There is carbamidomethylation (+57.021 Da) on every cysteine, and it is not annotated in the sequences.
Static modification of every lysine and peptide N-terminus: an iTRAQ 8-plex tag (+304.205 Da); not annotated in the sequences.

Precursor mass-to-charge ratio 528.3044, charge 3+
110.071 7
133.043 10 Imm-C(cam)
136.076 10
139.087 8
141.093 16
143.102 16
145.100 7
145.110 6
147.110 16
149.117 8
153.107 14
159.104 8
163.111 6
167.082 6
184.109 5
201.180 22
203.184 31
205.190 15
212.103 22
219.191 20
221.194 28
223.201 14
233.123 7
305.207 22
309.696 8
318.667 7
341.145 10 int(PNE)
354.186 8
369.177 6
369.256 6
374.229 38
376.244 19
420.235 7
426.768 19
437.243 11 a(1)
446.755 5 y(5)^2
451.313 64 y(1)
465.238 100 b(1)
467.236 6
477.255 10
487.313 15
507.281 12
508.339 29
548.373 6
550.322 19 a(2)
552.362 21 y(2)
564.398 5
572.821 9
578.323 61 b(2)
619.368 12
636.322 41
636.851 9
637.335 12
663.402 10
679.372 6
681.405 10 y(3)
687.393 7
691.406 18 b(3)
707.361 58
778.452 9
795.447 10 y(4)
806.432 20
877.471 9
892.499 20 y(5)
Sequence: CIIPNETK
ID confidence: 50%
Next best: CLIPNETK (50%)
Precursor neutral mass: 1581.891 Da

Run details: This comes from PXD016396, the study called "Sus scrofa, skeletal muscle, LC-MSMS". The sample was prepared from Sus scrofa domesticus. Sample details: run type: fraction series; strain: Duroc x Landrace x Large White crossbred; material: longissimus dorsi skeletal muscle; multiplexed diets: control (1.31% lysine), lysine deficiency (0.83% lysine), lysine rescue, pooled reference; fraction: 12. Digested with trypsin. The peptide ions were fragmented by HCD; the mass spectrometer was Orbitrap Fusion.